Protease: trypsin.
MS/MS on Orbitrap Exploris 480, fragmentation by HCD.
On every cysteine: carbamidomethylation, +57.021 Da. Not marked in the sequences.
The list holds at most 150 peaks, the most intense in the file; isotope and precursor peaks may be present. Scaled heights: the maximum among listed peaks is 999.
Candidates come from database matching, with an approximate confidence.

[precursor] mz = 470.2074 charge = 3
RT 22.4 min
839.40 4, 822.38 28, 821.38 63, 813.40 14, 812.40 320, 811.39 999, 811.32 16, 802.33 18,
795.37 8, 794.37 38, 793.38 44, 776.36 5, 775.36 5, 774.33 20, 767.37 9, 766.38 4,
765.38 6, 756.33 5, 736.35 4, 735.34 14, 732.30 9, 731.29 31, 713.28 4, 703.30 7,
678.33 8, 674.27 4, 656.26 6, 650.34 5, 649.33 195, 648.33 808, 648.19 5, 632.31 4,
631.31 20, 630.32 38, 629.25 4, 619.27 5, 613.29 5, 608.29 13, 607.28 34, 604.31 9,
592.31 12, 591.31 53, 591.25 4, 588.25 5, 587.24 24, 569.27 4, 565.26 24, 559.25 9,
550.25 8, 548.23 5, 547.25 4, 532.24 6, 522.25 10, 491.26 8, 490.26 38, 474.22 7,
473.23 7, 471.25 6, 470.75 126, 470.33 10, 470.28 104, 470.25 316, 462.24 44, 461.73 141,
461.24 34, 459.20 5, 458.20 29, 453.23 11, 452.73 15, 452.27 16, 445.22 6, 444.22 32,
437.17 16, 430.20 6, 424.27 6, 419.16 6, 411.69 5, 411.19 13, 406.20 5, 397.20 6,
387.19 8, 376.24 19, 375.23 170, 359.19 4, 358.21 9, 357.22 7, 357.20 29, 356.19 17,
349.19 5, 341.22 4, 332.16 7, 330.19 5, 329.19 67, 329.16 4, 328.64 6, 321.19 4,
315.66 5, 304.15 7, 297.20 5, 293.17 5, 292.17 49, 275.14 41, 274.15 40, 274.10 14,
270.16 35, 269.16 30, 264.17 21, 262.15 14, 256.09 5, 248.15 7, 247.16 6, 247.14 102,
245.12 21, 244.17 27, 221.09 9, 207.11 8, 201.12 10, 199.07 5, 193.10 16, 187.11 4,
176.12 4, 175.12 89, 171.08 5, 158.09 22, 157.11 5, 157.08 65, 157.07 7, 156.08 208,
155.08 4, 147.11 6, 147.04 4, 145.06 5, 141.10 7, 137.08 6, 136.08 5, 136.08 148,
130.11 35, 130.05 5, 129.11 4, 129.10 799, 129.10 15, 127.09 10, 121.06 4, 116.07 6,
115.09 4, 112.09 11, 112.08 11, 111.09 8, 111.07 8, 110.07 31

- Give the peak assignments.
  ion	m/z
y1	175.12
y3	329.19
y4	444.22
y5	607.28
y5^2	304.15
y7	735.34
b3	329.16
b4	458.20
b5	587.24
b6	674.27
b7	731.29
b8	802.33
y1-H2O	157.11
y1-NH3	158.09
b3-H2O^2	156.08
b4-NH3^2	221.09
b6-H2O	656.26
b6-H2O^2	328.64
b7-H2O	713.28
a1	129.11
a4	430.20
a5	559.25
a7	703.30
a8	774.33
immonium R-NH3	112.09
immonium Y	136.08
immonium Y isotope	137.08
y1 isotope	176.12
y3 isotope	330.19
y4 isotope	445.22
b4 isotope	459.20
b5 isotope	588.25
y5 isotope	608.29
b7 isotope	732.30
y7 isotope	736.35

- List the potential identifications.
  RDGEESGAYDGPR, probability 99%

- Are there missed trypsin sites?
  Missed cleavage count: 1; located after R1.

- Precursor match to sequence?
  A theoretical m/z of 470.2078 puts the error at -0.8 ppm.

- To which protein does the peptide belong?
  Protein disulfide-isomerase A3 (PDIA3, P38657), residues 107 to 119.

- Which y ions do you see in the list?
  y1, y3, y4, y5 and y7.